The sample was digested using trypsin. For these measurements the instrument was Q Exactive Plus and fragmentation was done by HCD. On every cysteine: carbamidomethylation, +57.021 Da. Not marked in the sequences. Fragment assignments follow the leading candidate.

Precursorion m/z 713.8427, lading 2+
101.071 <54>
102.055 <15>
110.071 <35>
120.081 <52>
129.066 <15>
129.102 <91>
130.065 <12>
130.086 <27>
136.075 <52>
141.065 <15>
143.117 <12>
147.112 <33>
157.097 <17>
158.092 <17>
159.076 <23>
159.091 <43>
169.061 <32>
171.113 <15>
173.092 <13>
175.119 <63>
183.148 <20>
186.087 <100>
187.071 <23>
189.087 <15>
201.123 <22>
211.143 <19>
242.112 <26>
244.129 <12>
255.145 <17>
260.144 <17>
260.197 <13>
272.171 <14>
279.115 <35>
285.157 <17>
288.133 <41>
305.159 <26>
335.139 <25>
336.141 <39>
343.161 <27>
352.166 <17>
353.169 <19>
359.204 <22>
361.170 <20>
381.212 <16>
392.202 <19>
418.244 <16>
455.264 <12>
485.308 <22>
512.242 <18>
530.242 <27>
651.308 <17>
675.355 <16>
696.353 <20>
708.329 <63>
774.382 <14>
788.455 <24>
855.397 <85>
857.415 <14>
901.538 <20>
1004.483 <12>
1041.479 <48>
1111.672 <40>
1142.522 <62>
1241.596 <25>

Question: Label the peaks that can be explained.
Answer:
- y1 +R, 175.12
- y2 +P, 272.17
- y3 +S, 359.20
- y5 +YE, 651.31
- y6 +G, 708.33
- y7 +F, 855.40
- y8 +W, 1041.48
- y9 +T, 1142.52
- y10 +V, 1241.60
- b2 +GQ, 186.09
- b3 +V, 285.16
- y2-NH3, 255.15
- y8-H2O++, 512.24
- b2-NH3, 169.06
- a2, 158.09
- internal-VT, 201.12
- internal-TW, 288.13
- immonium Q, 101.07
- immonium E, 102.06
- immonium F, 120.08
- immonium Y, 136.08
- immonium W, 159.09

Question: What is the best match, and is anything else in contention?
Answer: GQVTWFGYESPR
Certainty: confident, 99%
Other contenders: nothing close

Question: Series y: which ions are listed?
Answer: y1, y2, y3, y5, y6, y7, y8, y9 and y10.